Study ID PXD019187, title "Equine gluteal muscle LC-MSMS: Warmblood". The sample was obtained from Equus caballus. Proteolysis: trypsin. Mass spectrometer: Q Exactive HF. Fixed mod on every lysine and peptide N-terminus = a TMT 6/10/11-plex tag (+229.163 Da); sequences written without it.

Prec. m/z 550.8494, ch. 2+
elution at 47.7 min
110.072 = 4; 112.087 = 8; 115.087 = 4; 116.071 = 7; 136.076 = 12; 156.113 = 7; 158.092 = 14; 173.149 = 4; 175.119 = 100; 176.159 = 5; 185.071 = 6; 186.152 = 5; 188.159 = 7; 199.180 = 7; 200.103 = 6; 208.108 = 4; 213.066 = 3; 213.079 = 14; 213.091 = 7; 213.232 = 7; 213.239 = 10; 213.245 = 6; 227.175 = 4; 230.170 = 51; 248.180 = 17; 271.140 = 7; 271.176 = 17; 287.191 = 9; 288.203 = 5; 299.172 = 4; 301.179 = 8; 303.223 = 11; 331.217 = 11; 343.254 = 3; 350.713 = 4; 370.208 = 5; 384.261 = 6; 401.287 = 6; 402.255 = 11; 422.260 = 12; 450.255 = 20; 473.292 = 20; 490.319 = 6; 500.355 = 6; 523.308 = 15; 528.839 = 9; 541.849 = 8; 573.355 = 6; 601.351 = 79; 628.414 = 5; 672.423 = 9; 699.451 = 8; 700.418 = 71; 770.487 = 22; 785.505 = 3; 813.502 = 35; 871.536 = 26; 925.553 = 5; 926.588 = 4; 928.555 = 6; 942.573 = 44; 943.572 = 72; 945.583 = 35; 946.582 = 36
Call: TAAQVLIR - high, 99%
Modified residues: only the fixed ones | Mass error: -6.7 ppm | Intensity explained: 56% | Bonds covered: 7 of 7 | Precursor neutral mass: 1099.684 Da | Order taken from the database: none
Peaks accounted for:
y1	175.119
b4	601.351
b5	700.418
tag ion	230.170
b6	813.502
y7	770.487
b3	473.292
y2-NH3	271.176
y1-NH3	158.092
b2	402.255
b1	331.217
a1	303.223
a5	672.423
precursor-H2O++	541.849
y6	699.451
imm. R-NH3	112.087
internal AAQ	271.140
internal LI-CO	199.180
y3-NH3	384.261
y3	401.287
a4	573.355
y4	500.355
internal AQ	200.103
internal AAQV	370.208
y2	288.203
y5	628.414
internal LI	227.175
b7	926.588
internal AQV	299.172
a6	785.505